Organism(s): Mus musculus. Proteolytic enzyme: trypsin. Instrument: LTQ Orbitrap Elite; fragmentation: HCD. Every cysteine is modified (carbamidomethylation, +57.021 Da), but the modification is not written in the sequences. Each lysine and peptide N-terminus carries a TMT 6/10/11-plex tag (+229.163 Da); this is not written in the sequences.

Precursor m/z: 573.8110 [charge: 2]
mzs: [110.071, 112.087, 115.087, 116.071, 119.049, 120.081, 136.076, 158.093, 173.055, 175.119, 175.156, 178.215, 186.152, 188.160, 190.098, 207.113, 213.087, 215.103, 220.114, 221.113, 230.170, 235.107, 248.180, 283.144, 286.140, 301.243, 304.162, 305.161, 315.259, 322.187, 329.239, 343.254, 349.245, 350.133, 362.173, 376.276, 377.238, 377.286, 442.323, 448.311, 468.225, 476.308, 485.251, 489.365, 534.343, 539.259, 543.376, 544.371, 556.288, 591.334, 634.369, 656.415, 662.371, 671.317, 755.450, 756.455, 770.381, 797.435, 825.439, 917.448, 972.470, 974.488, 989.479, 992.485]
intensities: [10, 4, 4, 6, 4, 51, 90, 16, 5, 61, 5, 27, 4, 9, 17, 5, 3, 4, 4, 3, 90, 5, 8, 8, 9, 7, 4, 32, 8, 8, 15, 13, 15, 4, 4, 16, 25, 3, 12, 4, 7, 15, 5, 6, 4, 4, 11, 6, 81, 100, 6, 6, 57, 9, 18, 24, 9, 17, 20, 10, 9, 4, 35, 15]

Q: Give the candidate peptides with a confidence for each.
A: FVDAYFR - firm

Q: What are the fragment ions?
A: 112.087 immonium R-NH3; 120.081 immonium F; 136.076 immonium Y; 158.093 y(1)-NH3; 175.119 y(1); 207.113 internal AY-CO; 215.103 internal VD; 230.170 tag ion; 235.107 internal AY; 286.140 internal VDA; 305.161 y(2)-NH3; 322.187 y(2); 349.245 a(1); 350.133 internal DAY; 377.238 b(1); 448.311 a(2); 468.225 y(3)-NH3; 476.308 b(2); 485.251 y(3); 539.259 y(4)-NH3; 556.288 y(4); 591.334 b(3); 662.371 b(4); 671.317 y(5); 770.381 y(6); 797.435 a(5); 825.439 b(5)

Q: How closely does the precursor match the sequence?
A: The m/z should be 573.8109 in theory, so the error is +0.2 ppm.